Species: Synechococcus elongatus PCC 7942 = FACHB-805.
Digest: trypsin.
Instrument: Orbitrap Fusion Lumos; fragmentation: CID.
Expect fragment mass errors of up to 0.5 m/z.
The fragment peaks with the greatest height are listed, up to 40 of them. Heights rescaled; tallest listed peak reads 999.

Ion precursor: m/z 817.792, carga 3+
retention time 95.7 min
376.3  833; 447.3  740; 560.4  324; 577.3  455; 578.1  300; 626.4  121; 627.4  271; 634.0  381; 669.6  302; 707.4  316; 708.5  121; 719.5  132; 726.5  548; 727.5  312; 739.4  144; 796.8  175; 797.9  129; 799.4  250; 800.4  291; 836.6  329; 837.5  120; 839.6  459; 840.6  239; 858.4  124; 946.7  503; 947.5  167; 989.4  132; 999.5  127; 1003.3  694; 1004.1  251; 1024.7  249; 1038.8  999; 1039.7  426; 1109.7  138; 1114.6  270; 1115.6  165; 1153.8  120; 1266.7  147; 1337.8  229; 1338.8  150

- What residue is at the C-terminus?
  Lysine, K.

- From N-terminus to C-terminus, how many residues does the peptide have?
  It has 18 residues.

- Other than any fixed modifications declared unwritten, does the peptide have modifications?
  Yes, it carries a TMT 6/10/11-plex tag on the N-terminus, oxidation on M15 and a TMT 6/10/11-plex tag on K18.

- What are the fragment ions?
  376.3 = y1 | 447.3 = y2 | 560.4 = y3 | 577.3 = b9²⁺ | 627.4 = b4 | 634.0 = b10²⁺ | 669.6 = b11²⁺ | 707.4 = y4 | 726.5 = b5 | 727.5 = b5 isotope | 799.4 = b13-H2O²⁺ | 836.6 = y5 | 837.5 = y5 isotope | 839.6 = b6 | 840.6 = b6 isotope | 946.7 = b15²⁺ | 999.5 = y6 | 1003.3 = b16²⁺ | 1024.7 = b8 | 1038.8 = b17²⁺ | 1114.6 = y7 | 1115.6 = y7 isotope | 1153.8 = b9 | 1266.7 = b10 | 1337.8 = b11 | 1338.8 = b11 isotope

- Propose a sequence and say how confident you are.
  [TMT6plex]-GIQVVLGQELADYEM[Oxidation]LAK[TMT6plex] (prob. 99%)

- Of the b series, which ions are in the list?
  b4, b5, b6, b8, b9, b10, b11, b15, b16 and b17.

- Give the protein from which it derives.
  Asparagine--tRNA ligase (asnS, Q31Q07), residues 47 to 64 (shared; other genes: 1).